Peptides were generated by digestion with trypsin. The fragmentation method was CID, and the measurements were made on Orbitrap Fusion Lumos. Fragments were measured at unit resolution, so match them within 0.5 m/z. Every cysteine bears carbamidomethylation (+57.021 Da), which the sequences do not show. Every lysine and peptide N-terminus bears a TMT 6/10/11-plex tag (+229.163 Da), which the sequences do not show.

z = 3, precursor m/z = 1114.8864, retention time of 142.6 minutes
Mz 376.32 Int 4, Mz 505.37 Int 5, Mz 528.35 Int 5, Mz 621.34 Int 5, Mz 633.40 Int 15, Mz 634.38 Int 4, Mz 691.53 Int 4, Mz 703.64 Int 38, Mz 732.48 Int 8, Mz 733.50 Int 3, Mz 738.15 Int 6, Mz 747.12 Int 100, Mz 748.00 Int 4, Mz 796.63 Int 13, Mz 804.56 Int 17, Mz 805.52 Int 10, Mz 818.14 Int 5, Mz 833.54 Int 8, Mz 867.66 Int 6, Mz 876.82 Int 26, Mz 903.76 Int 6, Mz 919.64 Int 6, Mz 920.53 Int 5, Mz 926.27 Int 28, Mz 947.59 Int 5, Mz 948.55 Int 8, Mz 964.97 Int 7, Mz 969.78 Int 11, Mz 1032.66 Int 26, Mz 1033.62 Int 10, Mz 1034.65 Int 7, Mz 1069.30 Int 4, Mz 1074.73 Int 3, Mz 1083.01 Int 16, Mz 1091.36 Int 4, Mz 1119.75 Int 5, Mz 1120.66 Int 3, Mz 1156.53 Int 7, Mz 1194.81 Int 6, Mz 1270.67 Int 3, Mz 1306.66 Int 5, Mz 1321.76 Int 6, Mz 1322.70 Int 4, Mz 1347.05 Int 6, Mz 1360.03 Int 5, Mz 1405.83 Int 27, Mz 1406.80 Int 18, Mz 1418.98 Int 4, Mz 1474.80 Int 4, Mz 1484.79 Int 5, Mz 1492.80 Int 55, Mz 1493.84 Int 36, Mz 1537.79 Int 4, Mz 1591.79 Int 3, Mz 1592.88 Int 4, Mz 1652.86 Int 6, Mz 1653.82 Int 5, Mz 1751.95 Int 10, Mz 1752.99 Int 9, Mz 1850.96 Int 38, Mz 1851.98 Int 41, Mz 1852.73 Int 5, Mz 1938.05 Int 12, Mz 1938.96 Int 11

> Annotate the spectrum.
y1 +K 376.32, y2 +E 505.37, y3 +Q 633.40, y4 +V 732.48, y5 +T 833.54, y6 +N 947.59, y8 +CS 1194.81, y10 +PN 1405.83, y10^2 703.64, y11 +S 1492.80, y11^2 747.12, y12 +V 1591.79, y12^2 796.63, y14^2 +DV 903.76, y17^2 +DSE 1069.30, b3 +GIQ 528.35, b4 +Y 691.53, b5 +I 804.56, b6 +D 919.64, b7 +L 1032.66, b8 +S 1119.75, b10 +SD 1321.76, b12 +SE 1537.79, b13 +D 1652.86, b14 +V 1751.95, b14^2 876.82, b15 +V 1850.96, b15^2 926.27, b16 +S 1938.05, b16^2 969.78, y11-H2O 1474.80, b13-H2O^2 818.14, b14-H2O^2 867.66, y3 M+1 634.38, y4 M+1 733.50, b5 M+1 805.52, b7 M+1 1033.62, b8 M+1 1120.66, b10 M+1 1322.70, y10 M+1 1406.80, y11 M+1 1493.84, y12 M+1 1592.88, b13 M+1 1653.82, b14 M+1 1752.99, b15 M+1 1851.98, b16 M+1 1938.96

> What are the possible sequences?
GIQYIDLSSDSEDVVSPNCSNTVQEK (confidence 0.99)

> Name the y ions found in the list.
y1, y2, y3, y4, y5, y6, y8, y10, y11, y12, y14 and y17.

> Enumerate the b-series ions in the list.
b3, b4, b5, b6, b7, b8, b10, b12, b13, b14, b15 and b16.

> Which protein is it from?
SWI/SNF-related matrix-associated actin-dependent regulator of chromatin subfamily A containing DEAD/H box 1 (SMARCAD1, Q9H4L7), residues 88 to 113.